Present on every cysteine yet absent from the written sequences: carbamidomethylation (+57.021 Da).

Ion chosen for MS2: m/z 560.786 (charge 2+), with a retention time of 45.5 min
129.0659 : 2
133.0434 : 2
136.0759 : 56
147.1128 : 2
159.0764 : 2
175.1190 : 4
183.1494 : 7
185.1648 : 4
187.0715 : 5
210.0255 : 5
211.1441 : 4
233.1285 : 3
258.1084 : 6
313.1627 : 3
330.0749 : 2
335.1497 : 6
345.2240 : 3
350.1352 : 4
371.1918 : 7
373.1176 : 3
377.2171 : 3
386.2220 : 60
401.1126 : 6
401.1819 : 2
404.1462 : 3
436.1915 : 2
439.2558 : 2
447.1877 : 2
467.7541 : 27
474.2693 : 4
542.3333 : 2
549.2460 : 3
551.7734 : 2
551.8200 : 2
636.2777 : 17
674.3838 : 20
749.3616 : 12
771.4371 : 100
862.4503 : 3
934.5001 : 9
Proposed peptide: ADYPISEGIR
How sure: 0.99
Formula: C49H77N13O17; Calculated mass: 1119.5560 Da; Explained intensity: 75%; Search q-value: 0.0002; Species: Dehalococcoides mccartyi; Neutral mass: 1119.557 Da
Annotated peaks: 136.0759 (imm(Y)), 159.0764 (a2), 175.1190 (y1), 183.1494 (int. PI-CO), 187.0715 (b2), 211.1441 (int. PI), 345.2240 (y3), 350.1352 (b3), 377.2171 (y7-H2O++), 386.2220 (y7++), 447.1877 (b4), 467.7541 (y8++), 474.2693 (y4), 674.3838 (y6), 771.4371 (y7), 934.5001 (y8)
Probable second peptide in the scan: GAELISVDCR (2+), giving 129.0659 (b2), 258.1084 (b3), 335.1497 (y2), 371.1918 (b4), 549.2460 (y4), 636.2777 (y5), 749.3616 (y6), 862.4503 (y7)

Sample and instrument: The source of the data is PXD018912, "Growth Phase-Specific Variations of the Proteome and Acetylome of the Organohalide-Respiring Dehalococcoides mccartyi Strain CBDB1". This one is from Dehalococcoides mccartyi CBDB1. The study examines how the proteome and the lysine acetylome of the organohalide-respiring bacterium Dehalococcoides mccartyi strain CBDB1 change across growth phases when it grows on 1,2,3-trichlorobenzene. Triplicate cultures were harvested in exponential and stationary phase. A second experiment also covered the inoculum and a control culture without electron acceptor, alongside transcript quantification of reductive dehalogenase genes. Conditions of this sample: strain: CBDB1; material: cells; medium: carbonate-buffered synthetic medium with acetate, hydrogen and 1,2,3-trichlorobenzene. Proteins were digested with trypsin.